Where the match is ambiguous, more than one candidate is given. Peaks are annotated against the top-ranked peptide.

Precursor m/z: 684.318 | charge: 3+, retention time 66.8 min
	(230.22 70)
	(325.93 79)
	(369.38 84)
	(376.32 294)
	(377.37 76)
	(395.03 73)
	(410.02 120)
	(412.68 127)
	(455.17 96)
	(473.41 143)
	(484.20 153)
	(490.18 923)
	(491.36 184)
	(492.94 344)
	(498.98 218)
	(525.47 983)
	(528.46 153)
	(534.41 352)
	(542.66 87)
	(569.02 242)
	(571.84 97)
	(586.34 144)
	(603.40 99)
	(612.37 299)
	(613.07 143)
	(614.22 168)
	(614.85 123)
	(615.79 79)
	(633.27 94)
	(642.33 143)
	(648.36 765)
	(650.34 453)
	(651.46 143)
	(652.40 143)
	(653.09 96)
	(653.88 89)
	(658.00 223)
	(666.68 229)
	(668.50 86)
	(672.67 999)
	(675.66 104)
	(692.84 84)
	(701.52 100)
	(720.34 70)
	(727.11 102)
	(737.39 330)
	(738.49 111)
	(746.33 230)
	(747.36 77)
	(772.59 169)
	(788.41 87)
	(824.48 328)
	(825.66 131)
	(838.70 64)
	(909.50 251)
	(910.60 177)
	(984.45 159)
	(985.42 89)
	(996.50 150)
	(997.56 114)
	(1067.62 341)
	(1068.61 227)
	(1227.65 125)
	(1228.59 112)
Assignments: 376.32 [y1+]; 490.18 [y2+]; 650.34 [y3+]; 325.93 [y3++]; 737.39 [y4+]; 369.38 [y4++]; 824.48 [y5+]; 412.68 [y5++]; 984.45 [y6+]; 492.94 [y6++]; 528.46 [y7++]; 571.84 [y8++]; 586.34 [b3+]; 746.33 [b4+]; 909.50 [b5+]; 996.50 [b6+]; 498.98 [b6++]; 1067.62 [b7+]; 534.41 [b7++]; 1227.65 [b8+]; 614.22 [b8++]; 658.00 [b9++]; 701.52 [b10++]; 633.27 [y3-NH3+]; 720.34 [y4-NH3+]; 525.47 [b7-H2O++]; 455.17 [b2-H2O+ or b5++]; 377.37 [y1+ isotope]; 491.36 [y2+ isotope]; 651.46 [y3+ isotope]; 738.49 [y4+ isotope]; 747.36 [b4+ isotope]; 825.66 [y5+ isotope]; 910.60 [b5+ isotope]; 985.42 [y6+ isotope]; 997.56 [b6+ isotope]; 1068.61 [b7+ isotope]; 1228.59 [b8+ isotope]
Candidate sequences:
* (+229.16)-ENIC(+57.02)YSAC(+57.02)SSC(+57.02)NK(+229.16), 0.99
Mods: a TMT 6/10/11-plex tag on the N-terminus, carbamidomethylation on C4, carbamidomethylation on C8, carbamidomethylation on C11 and a TMT 6/10/11-plex tag on K13
Bonds covered: 10 of 12
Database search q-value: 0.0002
Observed mass: 2049.932 Da
Residues the ladder does not order: E1-I3

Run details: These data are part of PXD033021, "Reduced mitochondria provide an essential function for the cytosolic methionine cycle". The material is from Paratrimastix pyriformis. Recorded for this sample: material: cells; tmt channels: differential centrifugation subcellular fractions (LOPIT). Proteolysis was carried out with trypsin. The measurements used Orbitrap Fusion as the mass spectrometer and CID for fragmentation. Expect fragment mass errors of up to 0.5 m/z.